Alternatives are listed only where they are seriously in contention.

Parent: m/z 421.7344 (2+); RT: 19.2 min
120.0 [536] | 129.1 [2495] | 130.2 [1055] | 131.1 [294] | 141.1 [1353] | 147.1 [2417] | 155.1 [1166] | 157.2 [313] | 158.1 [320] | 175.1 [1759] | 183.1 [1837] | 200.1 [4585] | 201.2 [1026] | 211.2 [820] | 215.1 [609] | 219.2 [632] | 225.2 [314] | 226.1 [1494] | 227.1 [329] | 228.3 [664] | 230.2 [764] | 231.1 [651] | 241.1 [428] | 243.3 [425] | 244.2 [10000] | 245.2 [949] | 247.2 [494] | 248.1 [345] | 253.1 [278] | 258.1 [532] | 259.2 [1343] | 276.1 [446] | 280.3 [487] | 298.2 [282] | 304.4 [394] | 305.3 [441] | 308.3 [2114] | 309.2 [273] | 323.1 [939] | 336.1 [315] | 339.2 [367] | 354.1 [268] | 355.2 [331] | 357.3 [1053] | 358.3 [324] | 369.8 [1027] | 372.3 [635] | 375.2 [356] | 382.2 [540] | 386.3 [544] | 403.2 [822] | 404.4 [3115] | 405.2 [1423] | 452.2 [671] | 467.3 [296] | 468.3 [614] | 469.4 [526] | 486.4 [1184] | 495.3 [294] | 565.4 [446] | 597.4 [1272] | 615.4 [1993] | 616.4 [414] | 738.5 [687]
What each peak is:
129.1  y1-H2O
147.1  y1
200.1  a2
211.2  b2-NH3
226.1  y2-H2O
228.3  b2
244.2  y2
308.3  y5 2+
339.2  b3-H2O
357.3  b3 or y3
486.4  y4
597.4  y5-H2O
615.4  y5
616.4  y5 iso1
Sequences that fit:
- NLEEIPK	near certain, 98%
Modifications: none
Chemical formula: C37H63N9O13
Calculated mass: 841.4545 Da
Error: -0.3 ppm
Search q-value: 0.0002
Residues the ladder does not order: N1-L2, E4-I5

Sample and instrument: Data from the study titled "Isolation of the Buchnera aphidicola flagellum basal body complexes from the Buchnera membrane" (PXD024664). Sample source (organism): Buchnera aphidicola str. APS (Acyrthosiphon pisum). Sample details: strain: APS (symbiont of Acyrthosiphon pisum); material: Buchnera cells isolated from pea aphids; host: Acyrthosiphon pisum line LSR1, 4th instar. Digestion enzyme: trypsin. Note that the instrument was Orbitrap Fusion. Fragment m/z values are accurate only to about 0.5.